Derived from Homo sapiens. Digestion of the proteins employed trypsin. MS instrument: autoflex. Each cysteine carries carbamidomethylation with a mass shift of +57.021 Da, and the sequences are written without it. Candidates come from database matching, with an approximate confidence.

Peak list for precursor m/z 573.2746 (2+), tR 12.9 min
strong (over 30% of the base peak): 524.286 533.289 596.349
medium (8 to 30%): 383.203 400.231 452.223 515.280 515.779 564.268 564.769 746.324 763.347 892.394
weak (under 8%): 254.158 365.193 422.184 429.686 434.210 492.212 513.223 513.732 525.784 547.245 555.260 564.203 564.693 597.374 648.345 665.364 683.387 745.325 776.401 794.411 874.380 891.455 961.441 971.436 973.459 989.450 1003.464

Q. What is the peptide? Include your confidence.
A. RPES[Phospho]PVPAGR (confident, 99%)

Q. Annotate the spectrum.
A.
m/z 400.231: y(4)
m/z 596.349: y(6)
m/z 763.347: y(7)
m/z 892.394: y(8)
m/z 989.450: y(9)
m/z 254.158: b(2)
m/z 383.203: b(3)
m/z 746.324: b(6)
m/z 422.184: b(7) 2+
m/z 971.436: b(9)
m/z 665.364: y(7)-H3PO4
m/z 745.325: y(7)-H2O
m/z 794.411: y(8)-H3PO4
m/z 874.380: y(8)-H2O
m/z 891.455: y(9)-H3PO4
m/z 365.193: b(3)-H2O
m/z 452.223: b(4)-H3PO4
m/z 648.345: b(6)-H3PO4
m/z 524.286: p-H3PO4 2+
m/z 564.268: p-H2O 2+
m/z 564.769: p-NH3 2+

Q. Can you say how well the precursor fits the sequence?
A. The expected m/z is 573.2768, making the error -3.8 ppm.

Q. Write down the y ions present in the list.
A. y4, y6, y7, y8 and y9.